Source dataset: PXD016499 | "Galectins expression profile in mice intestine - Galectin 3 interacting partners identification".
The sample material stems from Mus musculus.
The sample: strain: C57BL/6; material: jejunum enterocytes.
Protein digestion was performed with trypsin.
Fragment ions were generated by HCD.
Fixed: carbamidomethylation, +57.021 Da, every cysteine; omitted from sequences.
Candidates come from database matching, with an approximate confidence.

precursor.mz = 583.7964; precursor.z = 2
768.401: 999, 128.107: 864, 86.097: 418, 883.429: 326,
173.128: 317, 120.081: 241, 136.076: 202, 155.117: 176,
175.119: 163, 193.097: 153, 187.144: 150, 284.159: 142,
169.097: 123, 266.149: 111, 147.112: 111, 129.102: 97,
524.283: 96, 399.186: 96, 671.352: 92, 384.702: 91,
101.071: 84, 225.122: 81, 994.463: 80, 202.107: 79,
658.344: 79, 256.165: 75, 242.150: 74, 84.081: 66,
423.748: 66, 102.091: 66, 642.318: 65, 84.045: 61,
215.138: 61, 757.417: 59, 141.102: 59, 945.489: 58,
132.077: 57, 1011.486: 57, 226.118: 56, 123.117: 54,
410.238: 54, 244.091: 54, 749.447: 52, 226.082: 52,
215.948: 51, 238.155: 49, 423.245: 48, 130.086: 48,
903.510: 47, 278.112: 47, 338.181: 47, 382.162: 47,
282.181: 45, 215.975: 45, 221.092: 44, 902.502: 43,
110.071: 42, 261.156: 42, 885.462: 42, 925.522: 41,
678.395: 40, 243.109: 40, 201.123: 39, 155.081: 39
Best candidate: [Acetyl]-LQDPFSVYR [0.85]
Modifications: acetylation on the N-terminus | Mass error: +1.3 ppm | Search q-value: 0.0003 | Protein's organism: Mus musculus | Neutral mass: 1165.578 Da
Assigned peaks:
m/z 175.119: y1 +R
m/z 338.181: y2 +Y
m/z 524.283: y4 +SV
m/z 671.352: y5 +F
m/z 768.401: y6 +P
m/z 384.702: y6^2
m/z 883.429: y7 +D
m/z 1011.486: y8 +Q
m/z 284.159: b2 +[Acetyl]-LQ
m/z 399.186: b3 +D
m/z 994.463: y8-NH3
m/z 266.149: b2-H2O
m/z 382.162: b3-NH3
m/z 128.107: a1
m/z 256.165: a2
m/z 244.091: internal QD
m/z 84.045: imm(Q-NH3)
m/z 86.097: imm(L/I)
m/z 101.071: imm(Q)
m/z 120.081: imm(F)
m/z 136.076: imm(Y)